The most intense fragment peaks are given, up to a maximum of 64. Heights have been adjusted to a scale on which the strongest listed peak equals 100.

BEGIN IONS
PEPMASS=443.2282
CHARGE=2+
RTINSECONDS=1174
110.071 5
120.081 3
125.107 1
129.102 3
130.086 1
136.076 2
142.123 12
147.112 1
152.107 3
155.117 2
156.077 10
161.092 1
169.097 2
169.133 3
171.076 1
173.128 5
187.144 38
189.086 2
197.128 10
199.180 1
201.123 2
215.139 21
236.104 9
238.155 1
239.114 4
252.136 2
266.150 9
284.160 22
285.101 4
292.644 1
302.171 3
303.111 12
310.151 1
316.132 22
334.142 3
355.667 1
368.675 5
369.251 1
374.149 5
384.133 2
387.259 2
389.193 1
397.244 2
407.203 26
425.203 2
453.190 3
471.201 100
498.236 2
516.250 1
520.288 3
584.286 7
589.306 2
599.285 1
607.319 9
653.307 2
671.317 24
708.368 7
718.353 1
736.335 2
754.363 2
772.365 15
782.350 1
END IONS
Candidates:
1. ITSLPAM[+15.9949]H | 0.99
Modified residues: oxidation on M7; Elemental formula: C38H64N10O12S; Theoretical neutral mass: 884.4426 Da; Share of listed intensity explained: 84%; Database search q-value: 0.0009; Peptide ends: one end was not made by the enzyme
Ions assigned:
y1 156.077
y2 303.111
y3 374.149
y4 471.201
y4^2+ 236.104
y5 584.286
y5^2+ 292.644
y6 671.317
y7 772.365
b2 215.139
b3 302.171
y2-64 239.114
y2-18 285.101
y3-64 310.151
y4-64 407.203
y4-18 453.190
y5-64 520.288
y6-64 607.319
y6-18 653.307
y7-64 708.368
b2-18 197.128
b3-18 284.160
b4-18 397.244
a2 187.144
TS-28 internal 161.092
PA internal 169.097
TS-18 internal 171.076
SL-28 internal 173.128
TS internal 189.086
SL internal 201.123
PAM[+15.9949] internal 316.132
immonium H 110.071

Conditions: Synthetic tryptic peptide pools, 1 h LC gradient, Orbitrap Fusion Lumos, DDA with HCD, ion trap CID, ETD fragmentation methods. Recorded for this sample: run type: standard; material: synthetic tryptic peptide pool. Fragmentation: HCD. Source: synthetic peptides.